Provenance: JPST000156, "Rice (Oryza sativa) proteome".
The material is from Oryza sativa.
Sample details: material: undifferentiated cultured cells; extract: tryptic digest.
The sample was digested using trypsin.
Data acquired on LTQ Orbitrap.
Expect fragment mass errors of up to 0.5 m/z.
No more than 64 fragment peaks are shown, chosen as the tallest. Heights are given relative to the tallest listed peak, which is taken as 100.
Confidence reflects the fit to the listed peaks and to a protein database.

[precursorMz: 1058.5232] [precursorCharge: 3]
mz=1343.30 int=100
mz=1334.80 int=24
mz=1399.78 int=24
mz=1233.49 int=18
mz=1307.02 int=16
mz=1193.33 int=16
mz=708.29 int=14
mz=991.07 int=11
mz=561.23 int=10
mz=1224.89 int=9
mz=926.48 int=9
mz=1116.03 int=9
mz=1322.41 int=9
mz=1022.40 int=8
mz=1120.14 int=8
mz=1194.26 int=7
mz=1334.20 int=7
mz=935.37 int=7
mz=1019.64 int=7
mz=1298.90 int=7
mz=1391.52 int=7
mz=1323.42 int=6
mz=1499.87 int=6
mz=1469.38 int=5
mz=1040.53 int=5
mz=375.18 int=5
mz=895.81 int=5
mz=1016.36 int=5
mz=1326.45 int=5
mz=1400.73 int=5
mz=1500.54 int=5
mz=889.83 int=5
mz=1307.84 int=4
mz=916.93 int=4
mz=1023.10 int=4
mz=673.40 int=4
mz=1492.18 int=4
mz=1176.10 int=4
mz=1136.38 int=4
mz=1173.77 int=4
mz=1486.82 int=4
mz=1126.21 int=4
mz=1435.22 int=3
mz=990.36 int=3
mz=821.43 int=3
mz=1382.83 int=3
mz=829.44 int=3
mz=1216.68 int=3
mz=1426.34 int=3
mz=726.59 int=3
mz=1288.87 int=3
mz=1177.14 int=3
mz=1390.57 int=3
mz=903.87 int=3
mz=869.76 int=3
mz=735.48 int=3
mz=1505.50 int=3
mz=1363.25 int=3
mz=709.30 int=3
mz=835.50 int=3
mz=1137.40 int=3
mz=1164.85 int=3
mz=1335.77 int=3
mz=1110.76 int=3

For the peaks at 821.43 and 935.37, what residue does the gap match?
A gap of 113.94 fits asparagine (N), residue mass 114.04.

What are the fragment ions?
375.18 -> y3 +AER; 561.23 -> y4 +W; 708.29 -> y5 +F; 821.43 -> y6 +L; 935.37 -> y7 +N; 1022.40 -> y8 +S; 1136.38 -> y9 +N; 1193.33 -> y10 +G; 1322.41 -> y11 +E; 835.50 -> y14 2+ +SLF; 1116.03 -> y19 2+; 1343.30 -> y23 2+; 1399.78 -> y24 2+ +L; 1040.53 -> b9; 926.48 -> b16 2+; 991.07 -> b17 2+ +E; 1019.64 -> b18 2+ +G; 1120.14 -> b20 2+ +NS; 1233.49 -> b22 2+ +NL; 1307.02 -> b23 2+ +F; 1224.89 -> b22-H2O 2+ or b22-NH3 2+; 709.30 -> y5 13C; 1194.26 -> y10 13C; 1323.42 -> y11 13C

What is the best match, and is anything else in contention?
EFVLPEIDPDHIVSLFEGNSNLFWAER
Probability: 0.99

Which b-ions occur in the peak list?
b9, b16, b17, b18, b20, b22 and b23.

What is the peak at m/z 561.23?
For m/z 561.23, the assignment is y4: the last 4 residues (WAER), charge 1+.